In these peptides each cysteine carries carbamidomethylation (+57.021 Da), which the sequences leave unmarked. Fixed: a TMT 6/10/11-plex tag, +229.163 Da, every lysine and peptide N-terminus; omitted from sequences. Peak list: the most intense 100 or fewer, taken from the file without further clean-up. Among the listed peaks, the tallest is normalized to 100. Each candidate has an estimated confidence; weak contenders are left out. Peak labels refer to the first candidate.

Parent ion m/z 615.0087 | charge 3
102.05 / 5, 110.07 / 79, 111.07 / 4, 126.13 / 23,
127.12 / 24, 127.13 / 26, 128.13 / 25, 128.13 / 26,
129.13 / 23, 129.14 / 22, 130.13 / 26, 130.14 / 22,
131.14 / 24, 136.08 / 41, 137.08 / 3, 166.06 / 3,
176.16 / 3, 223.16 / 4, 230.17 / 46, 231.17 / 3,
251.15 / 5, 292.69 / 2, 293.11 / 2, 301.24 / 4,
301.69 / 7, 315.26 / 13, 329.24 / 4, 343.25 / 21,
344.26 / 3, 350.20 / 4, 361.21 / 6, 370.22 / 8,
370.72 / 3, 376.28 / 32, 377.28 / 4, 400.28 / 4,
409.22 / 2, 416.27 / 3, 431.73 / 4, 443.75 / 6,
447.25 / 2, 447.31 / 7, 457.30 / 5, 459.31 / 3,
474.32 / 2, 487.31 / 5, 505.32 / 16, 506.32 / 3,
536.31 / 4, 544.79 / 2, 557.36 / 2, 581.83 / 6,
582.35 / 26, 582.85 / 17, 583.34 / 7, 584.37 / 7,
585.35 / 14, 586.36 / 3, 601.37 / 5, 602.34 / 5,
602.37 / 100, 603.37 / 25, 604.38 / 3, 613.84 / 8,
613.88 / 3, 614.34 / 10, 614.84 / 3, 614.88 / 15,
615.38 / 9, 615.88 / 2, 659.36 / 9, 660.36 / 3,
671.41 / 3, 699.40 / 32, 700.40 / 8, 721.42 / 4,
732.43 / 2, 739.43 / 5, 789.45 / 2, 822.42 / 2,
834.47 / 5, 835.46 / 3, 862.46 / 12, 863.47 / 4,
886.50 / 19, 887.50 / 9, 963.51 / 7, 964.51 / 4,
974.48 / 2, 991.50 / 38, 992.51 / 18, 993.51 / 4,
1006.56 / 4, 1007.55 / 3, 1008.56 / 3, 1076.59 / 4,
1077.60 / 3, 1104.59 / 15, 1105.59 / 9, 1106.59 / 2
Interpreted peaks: y1 +K at 376.28 | y2 +E at 505.32 | y3 +P at 602.37 | y3²⁺ at 301.69 | y4 +H at 739.43 | y4²⁺ at 370.22 | b1 +L at 343.25 | b2 +G at 400.28 | b3 +G at 457.30 | b4 +Q at 585.35 | b5 +N at 699.40 | b6 +Y at 862.46 | b7 +E at 991.50 | b8 +L at 1104.59 | y2-H2O at 487.31 | y4-H2O at 721.42 | y4-H2O²⁺ at 361.21 | b7-NH3 at 974.48 | a1 at 315.26 | a4 at 557.36 | a5 at 671.41 | a6 at 834.47 | a7 at 963.51 | a8 at 1076.59 | int(LH-CO) at 223.16 | int(LH) at 251.15 | int(YE) at 293.11 | immonium E at 102.05 | immonium H at 110.07 | immonium Y at 136.08 | whole tag at 230.17 | reporter at 126.13 | reporter at 127.12 | reporter at 127.13 | reporter at 128.13 | reporter at 128.13 | reporter at 129.13 | reporter at 129.14 | reporter at 130.13 | reporter at 130.14 | reporter at 131.14 | immonium H+i at 111.07 | immonium Y+i at 137.08 | whole tag+i at 231.17 | b1+i at 344.26 | y4²⁺+i at 370.72 | y1+i at 377.28 | y2+i at 506.32 | b4+i at 586.36 | y3+i at 603.37 | y3+2i at 604.38 | b5+i at 700.40 | b6+i at 863.47 | a7+i at 964.51 | b7+i at 992.51 | b7+2i at 993.51 | a8+i at 1077.60 | b8+i at 1105.59 | b8+2i at 1106.59
Best candidate: LGGQNYELHPEK
Est. probability: 99%
PTMs: only the fixed ones | Monoisotopic mass: 1842.0041 Da | Share of listed intensity explained: 79% | Taxon: Rattus norvegicus | Neutral mass: 1842.004 Da | Stretches of unproven order: none

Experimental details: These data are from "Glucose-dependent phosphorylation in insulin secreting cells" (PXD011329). The sample under study is from Rattus norvegicus. Conditions of this sample: strain: INS-1E; material: cell lysate; medium: Krebs-Ringer bicarbonate HEPES buffer; multiplexed conditions: high glucose 16.7 mM and low glucose 2.5 mM at 5, 30 and 60 min. The enzyme used for digestion was trypsin. Instrument: LTQ Orbitrap Elite.